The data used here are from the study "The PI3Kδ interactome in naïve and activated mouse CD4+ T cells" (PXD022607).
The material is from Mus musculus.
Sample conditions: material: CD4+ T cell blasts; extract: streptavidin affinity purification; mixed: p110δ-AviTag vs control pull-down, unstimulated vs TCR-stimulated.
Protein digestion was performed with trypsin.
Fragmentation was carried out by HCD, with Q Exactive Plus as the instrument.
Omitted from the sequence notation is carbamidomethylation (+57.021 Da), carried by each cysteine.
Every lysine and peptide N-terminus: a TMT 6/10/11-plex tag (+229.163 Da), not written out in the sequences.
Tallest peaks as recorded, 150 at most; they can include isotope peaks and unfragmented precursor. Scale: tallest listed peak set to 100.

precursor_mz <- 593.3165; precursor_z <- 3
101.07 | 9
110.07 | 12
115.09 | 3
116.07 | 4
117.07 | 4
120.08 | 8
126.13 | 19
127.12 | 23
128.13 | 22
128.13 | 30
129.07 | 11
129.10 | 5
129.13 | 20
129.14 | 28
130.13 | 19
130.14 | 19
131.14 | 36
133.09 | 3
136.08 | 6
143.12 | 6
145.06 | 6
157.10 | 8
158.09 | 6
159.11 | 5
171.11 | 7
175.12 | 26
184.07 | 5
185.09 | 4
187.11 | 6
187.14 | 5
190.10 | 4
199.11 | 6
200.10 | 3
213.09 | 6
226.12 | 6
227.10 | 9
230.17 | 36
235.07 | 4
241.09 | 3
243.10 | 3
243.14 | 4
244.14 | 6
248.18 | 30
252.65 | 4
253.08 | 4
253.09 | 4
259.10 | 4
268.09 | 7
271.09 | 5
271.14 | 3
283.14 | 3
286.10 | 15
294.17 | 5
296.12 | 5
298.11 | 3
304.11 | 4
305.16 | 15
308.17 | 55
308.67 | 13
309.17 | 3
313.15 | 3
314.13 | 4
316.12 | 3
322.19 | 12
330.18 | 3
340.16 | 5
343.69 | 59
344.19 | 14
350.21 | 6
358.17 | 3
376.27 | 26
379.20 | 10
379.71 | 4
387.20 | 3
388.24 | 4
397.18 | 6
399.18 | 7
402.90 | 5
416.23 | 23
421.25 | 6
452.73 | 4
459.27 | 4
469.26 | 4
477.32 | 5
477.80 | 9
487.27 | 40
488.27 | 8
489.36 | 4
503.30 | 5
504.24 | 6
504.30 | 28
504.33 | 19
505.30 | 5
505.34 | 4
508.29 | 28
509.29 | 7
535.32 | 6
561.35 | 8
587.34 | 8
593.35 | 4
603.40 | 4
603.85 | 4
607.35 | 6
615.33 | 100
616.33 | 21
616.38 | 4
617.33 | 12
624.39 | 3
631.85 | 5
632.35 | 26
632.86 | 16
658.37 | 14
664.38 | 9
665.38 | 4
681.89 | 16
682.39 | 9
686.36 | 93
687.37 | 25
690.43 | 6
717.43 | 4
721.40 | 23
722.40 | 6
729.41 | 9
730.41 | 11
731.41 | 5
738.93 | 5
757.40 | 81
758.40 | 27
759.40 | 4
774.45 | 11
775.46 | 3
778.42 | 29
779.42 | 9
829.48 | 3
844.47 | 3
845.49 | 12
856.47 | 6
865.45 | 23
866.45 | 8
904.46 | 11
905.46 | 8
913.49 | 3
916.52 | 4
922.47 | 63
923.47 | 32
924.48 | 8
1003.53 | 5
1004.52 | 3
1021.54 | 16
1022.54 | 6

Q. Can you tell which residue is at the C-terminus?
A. Arginine [R].

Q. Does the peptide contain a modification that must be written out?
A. Nope.

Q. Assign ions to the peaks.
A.
101.07,Imm-Q
117.07,internal-GS-28
120.08,Imm-F
126.13,reporter ion
127.12,reporter ion
128.13,reporter ion
128.13,reporter ion
129.10,internal-VG-28
129.13,reporter ion
129.14,reporter ion
130.13,reporter ion
130.14,reporter ion
131.14,reporter ion
143.12,internal-AV-28
145.06,internal-GS
157.10,internal-VG
158.09,y1-17
159.11,internal-VS-28
171.11,internal-AV
175.12,y1
187.11,internal-VS
200.10,internal-AQ
230.17,whole tag
259.10,internal-GSGG
271.14,internal-AQA
305.16,y2-17
322.19,y2
388.24,a2
416.23,b2
421.25,y3
452.73,y10-18^2
459.27,a3
469.26,b3-18
487.27,b3
488.27,b3 13C
508.29,y4
509.29,y4 13C
587.34,a4
607.35,y5
615.33,b4
616.33,b4 13C
658.37,a5
664.38,y6
665.38,y6 13C
686.36,b5
687.37,b5 13C
721.40,y7
722.40,y7 13C
729.41,a6
757.40,b6
758.40,b6 13C
759.40,b6 13C2
778.42,y8
779.42,y8 13C
856.47,b7
865.45,y9
866.45,y9 13C
904.46,y10-18
905.46,y10-18 13C
913.49,b8
922.47,y10
923.47,y10 13C
924.48,y10 13C2
1003.53,y11-18
1004.52,y11-18 13C
1021.54,y11
1022.54,y11 13C

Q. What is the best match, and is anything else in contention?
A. {"GEAQAAVGSGGGVSVFR": "99%"}